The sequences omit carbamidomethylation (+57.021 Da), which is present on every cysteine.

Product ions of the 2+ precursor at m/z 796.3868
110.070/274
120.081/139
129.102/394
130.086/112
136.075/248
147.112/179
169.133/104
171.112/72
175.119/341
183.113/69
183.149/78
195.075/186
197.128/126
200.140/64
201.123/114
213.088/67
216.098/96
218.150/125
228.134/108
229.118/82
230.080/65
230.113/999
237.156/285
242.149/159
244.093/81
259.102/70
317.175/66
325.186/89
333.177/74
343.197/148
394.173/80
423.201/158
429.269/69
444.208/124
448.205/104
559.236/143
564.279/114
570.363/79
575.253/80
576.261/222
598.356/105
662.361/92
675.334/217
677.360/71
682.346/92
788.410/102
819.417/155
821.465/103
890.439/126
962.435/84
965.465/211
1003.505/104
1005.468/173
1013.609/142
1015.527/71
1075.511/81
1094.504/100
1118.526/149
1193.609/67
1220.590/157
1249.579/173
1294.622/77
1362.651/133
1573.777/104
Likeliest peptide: TQIMDTNLVQDDAK 99%
Mods: none
Elemental formula: C65H110N18O26S
Precursor error: +2.0 ppm
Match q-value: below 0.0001
Precursor neutral mass: 1590.759 Da
Order taken from the database: T1-Q2, T6-N7
Assignments: y1 at 147.112; y2 at 218.150; y3 at 333.177; y4 at 448.205; y5 at 576.261; y6 at 675.334; y7 at 788.410; y9 at 1003.505; y10 at 1118.526; y11 at 1249.579; y12 at 1362.651; b2 at 230.113; b3 at 343.197; y1-H2O at 129.102; y1-NH3 at 130.086; y2-H2O at 200.140; y2-NH3 at 201.123; y5-NH3 at 559.236; b2-NH3 at 213.088; b3-H2O at 325.186; int(DTNL) at 444.208

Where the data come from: The sample derives from Schistosoma mansoni. Recorded for this sample: material: male posterior third (back end); time: adult, 45 days after mouse infection; sex: male. Proteolytic enzyme: trypsin.